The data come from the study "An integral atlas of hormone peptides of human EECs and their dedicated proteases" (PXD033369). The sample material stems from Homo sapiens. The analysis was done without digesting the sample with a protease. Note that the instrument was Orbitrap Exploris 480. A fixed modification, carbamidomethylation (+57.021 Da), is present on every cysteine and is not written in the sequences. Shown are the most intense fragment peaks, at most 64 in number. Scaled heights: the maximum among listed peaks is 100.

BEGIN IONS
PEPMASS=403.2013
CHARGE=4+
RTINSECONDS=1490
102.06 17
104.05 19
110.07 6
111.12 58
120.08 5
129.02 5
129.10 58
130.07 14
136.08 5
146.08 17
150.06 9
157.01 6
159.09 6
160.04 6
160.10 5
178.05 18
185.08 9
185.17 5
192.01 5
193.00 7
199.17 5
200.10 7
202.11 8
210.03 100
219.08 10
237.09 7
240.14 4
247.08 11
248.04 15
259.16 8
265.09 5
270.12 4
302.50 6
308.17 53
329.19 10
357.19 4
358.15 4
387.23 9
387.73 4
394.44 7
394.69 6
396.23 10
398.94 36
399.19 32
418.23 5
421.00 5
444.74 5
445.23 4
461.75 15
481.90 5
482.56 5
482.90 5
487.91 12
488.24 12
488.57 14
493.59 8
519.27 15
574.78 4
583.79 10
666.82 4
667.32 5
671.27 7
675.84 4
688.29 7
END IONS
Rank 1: KEWEDSKRWSKM (secure, 99%)
Elemental formula: C71H108N20O21S; Precursor error: +2.6 ppm; Explained intensity: 31%; Bond coverage: 6 of 11; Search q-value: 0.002; Protein: Chromogranin-A (CHGA, P10645); Location: 334-345; Species: Homo sapiens; Measured neutral mass: 1608.776 Da
Fragment matches: [(308.17, "y7^3"), (398.94, "precursor-17^4"), (399.19, "precursor-17^4 13C"), (104.05, "imm(M)"), (102.06, "imm(E)"), (519.27, "y8^2"), (461.75, "y7^2"), (583.79, "y9^2"), (150.06, "y1"), (688.29, "b5"), (671.27, "b5-17"), (159.09, "imm(W)"), (667.32, "b10^2 13C"), (418.23, "y6^2"), (666.82, "b10^2"), (240.14, "b2-18"), (574.78, "y9-18^2")]